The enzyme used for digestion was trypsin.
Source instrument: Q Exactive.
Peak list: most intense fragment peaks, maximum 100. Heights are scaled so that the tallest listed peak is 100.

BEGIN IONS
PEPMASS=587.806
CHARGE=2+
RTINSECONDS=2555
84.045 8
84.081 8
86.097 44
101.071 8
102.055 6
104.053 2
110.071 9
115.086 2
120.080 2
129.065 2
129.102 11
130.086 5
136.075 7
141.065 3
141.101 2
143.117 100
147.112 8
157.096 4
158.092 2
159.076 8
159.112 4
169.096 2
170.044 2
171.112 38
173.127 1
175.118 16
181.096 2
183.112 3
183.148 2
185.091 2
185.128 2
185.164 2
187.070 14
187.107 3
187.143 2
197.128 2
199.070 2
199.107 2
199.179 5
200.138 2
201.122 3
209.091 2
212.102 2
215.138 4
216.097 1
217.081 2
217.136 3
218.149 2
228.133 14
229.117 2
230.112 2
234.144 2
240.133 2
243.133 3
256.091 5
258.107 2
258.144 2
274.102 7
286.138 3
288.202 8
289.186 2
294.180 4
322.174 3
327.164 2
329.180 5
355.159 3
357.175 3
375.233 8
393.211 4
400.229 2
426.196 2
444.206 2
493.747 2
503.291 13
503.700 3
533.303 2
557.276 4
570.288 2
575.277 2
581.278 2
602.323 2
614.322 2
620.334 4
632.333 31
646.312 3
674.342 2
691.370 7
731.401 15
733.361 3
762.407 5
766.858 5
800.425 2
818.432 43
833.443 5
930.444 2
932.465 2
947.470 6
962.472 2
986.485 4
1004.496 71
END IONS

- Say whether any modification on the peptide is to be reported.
  No modifications to list.

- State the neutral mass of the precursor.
  1173.597 Da, from (m/z − 1.00728) × 2.

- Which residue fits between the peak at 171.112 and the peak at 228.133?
  That is a gap of 57.021, so it matches glycine (G) (residue mass 57.021).

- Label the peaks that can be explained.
  y1 175.118, y2 288.202, y3 375.233, y4 503.291, y5 632.333, y6 731.401, y7 818.432, y8 947.470, y9 1004.496, b2 171.112, b3 228.133, b4 357.175, b5 444.206, y1-NH3 158.092, y5-H2O 614.322, y7-H2O 800.425, y8-NH3 930.444, y9-H2O 986.485, y9-H2O^2 493.747, b5-H2O 426.196, a2 143.117, a3 200.138, a4 329.180, internal VG-CO 129.102, internal VG 157.096, internal GE-CO 159.076, internal SV-CO 159.112, internal SV-H2O 169.096, internal SL-CO 173.127, internal SL-H2O 183.112, internal GE 187.070, internal SV 187.107, internal ES-H2O 199.070, internal SL 201.122, internal QS 216.097, internal ES 217.081, internal VE 229.117, internal EQ-CO 230.112, internal GES-H2O 256.091, internal EQ 258.107, internal GES 274.102, internal VGE 286.138, E-H2O immonium 84.045, L/I immonium 86.097, Q immonium 101.071, E immonium 102.055

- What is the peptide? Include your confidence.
  AVGESVEQSLR - 0.99